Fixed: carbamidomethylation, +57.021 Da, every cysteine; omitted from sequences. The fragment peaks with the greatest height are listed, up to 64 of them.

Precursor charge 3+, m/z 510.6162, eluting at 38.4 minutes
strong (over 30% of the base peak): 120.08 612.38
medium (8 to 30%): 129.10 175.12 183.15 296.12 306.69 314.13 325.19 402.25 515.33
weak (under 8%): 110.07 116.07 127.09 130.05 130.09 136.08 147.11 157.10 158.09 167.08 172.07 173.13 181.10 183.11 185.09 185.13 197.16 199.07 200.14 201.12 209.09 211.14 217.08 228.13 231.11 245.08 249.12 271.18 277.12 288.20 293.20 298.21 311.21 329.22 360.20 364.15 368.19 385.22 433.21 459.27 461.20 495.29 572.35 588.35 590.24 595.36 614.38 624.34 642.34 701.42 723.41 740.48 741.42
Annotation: 175.12 (y1 +R), 288.20 (y2 +L), 402.25 (y3 +N), 515.33 (y4 +I), 612.38 (y5 +P), 306.69 (y5^2+), 741.42 (y6 +E), 329.22 (b3 +KSL), 642.34 (b6 +PSE), 158.09 (y1-NH3), 271.18 (y2-NH3), 385.22 (y3-NH3), 595.36 (y5-NH3), 723.41 (y6-H2O), 311.21 (b3-H2O), 495.29 (b5-H2O), 624.34 (b6-H2O), 157.10 (int. PS-CO), 167.08 (int. PS-H2O), 173.13 (int. SL-CO), 183.11 (int. SL-H2O), 183.15 (int. LP-CO), 185.09 (int. PS), 199.07 (int. SE-H2O), 200.14 (int. IN-CO), 201.12 (int. SL), 211.14 (int. LP), 217.08 (int. SE), 228.13 (int. IN), 249.12 (int. EF-CO), 277.12 (int. EF), 296.12 (int. PSE-H2O), 314.13 (int. PSE), 325.19 (int. PIN), 364.15 (int. SEF), 461.20 (int. PSEF), 590.24 (int. PSEFE), 120.08 (imm(F))
Peptide call: KSLPSEFEPINLR, probability 99%
Elemental formula: C69H112N18O21
Monoisotopic mass: 1528.8249 Da
Precursor neutral mass: 1528.827 Da
Order not fixed by the main ion series: K1-L3, P4-E6

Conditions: The protease used was trypsin. These are HCD spectra.